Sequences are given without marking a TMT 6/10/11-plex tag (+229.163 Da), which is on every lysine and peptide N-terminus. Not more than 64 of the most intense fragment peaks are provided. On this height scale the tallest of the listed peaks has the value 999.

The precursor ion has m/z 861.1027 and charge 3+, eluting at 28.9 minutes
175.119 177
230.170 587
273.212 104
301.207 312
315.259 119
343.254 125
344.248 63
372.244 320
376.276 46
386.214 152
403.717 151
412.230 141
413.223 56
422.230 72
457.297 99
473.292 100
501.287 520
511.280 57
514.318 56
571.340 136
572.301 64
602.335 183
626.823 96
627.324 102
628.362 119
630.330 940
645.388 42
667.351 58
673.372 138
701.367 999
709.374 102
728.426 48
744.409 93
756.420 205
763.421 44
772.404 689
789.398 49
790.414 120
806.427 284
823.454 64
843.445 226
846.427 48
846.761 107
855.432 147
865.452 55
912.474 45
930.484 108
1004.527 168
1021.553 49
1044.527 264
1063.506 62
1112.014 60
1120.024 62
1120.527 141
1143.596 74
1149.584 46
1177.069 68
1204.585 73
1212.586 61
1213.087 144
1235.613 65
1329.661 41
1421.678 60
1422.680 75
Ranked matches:
* LNGGGQSSNVGESGSPTPPSRPNR: 0.99
Source protein: FI17814p1 (plx, E1JJ52) | Location: 1364-1387 | Taxon: Drosophila melanogaster | Observed mass: 2580.286 Da
Peak annotations: {"y1+": 175.12, "whole tag": 230.17, "a1+": 315.26, "b1+": 343.25, "y3+": 386.21, "y7-NH3++": 403.72, "y7++": 412.23, "b2+": 457.30, "y9++": 511.28, "b3+": 514.32, "b4+": 571.34, "y12++": 626.82, "y12++ M+1": 627.32, "b5+": 628.36, "y6-NH3+": 709.37, "a6+": 728.43, "b6+": 756.42, "y7-NH3+": 806.43, "y7+": 823.45, "b7+": 843.45, "prec-NH3+++": 855.43, "b8-H2O+": 912.47, "b8+": 930.48, "y9-NH3+": 1004.53, "y9+": 1021.55, "b9+": 1044.53, "y23++": 1120.02, "y23++ M+1": 1120.53, "b10+": 1143.60, "y12-NH3+": 1235.61, "b12+": 1329.66, "y14-NH3+": 1421.68, "y14-NH3+ M+1": 1422.68}

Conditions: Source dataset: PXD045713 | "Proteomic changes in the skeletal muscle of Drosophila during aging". The sample is from Drosophila melanogaster. Experimental condition: run type: fraction series; strain: w1118; material: thorax (skeletal muscle), male; mixed conditions: age 1 week and 8 weeks; fraction: 14. Peptides were produced with trypsin as the protease. Recorded with HCD fragmentation (instrument: Orbitrap Fusion).